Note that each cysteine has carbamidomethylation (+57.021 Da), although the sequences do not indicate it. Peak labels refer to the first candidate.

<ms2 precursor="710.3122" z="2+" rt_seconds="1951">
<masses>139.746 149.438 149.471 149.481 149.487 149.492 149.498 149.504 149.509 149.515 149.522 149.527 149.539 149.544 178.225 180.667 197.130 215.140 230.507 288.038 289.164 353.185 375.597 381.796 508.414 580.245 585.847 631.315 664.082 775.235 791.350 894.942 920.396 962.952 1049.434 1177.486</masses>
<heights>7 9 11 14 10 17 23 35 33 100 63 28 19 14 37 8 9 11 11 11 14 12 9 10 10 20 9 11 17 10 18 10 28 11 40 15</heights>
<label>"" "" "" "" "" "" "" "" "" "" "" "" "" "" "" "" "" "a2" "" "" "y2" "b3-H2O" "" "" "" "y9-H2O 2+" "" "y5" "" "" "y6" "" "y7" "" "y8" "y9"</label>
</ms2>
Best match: ELQEECDNINR
Posterior probability: 99%
Mods: only the fixed ones
Error: +0.2 ppm
Intensity explained: 24%
Cleavages seen: 6 of 10
Protein: Structural maintenance of chromosomes protein 1, putative (PBANKA_0917500, A0A509APU6)
Observed mass: 1418.610 Da
Residues whose order the peaks leave open: E1-L2, D7-I9, N10-R11

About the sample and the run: The sample was prepared from Plasmodium berghei ANKA. Recorded for this sample: strain: ANKA. Digestion enzyme: trypsin. Acquisition was done on Orbitrap Fusion Lumos.